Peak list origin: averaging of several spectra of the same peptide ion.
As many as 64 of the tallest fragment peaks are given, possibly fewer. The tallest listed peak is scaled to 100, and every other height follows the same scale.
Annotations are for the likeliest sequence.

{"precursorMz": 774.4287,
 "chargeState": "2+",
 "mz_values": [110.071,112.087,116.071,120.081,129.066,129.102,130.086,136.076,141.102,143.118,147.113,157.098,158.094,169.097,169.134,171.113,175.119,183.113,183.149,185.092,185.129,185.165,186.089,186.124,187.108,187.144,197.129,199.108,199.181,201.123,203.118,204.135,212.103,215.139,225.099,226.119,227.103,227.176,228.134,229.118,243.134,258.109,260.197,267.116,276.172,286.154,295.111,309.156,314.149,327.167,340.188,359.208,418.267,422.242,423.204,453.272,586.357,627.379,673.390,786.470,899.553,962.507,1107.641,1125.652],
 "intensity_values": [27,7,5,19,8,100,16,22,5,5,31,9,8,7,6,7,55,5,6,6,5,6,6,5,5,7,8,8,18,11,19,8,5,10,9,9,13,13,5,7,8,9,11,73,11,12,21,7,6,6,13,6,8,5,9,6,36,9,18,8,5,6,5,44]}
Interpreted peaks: 147.113 y_1, 260.197 y_2, 418.267 y_4, 586.357 y_6, 673.390 y_7, 786.470 y_8, 899.553 y_9, 1125.652 y_11, 627.379 y_12^2+, 295.111 b_2, 423.204 b_3, 962.507 b_8, 129.102 y_1-18, 130.086 y_1-17, 1107.641 y_11-18, 359.208 b_3-64, 267.116 a_2, 226.119 PAG internal, 327.167 PAGT internal, 340.188 PEL internal, 453.272 PELL internal, 120.081 F immonium
Best candidate: M(+15.99)FKPELLSPAGTLK
Reliability: confident, 99%
Competing matches: nothing close
Mods: oxidation on M1
Calculated monoisotopic mass: 1546.8429 Da
Cleavages seen: 9 of 13
Source protein: tRNA hydroxylation protein P (trhP, P76403)
Location: 1-14
Protein's organism: Escherichia coli
Order taken from the database: M1-F2, P4-E5, P9-A10, G11-T12

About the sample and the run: The sample was obtained from Escherichia coli. These are HCD spectra.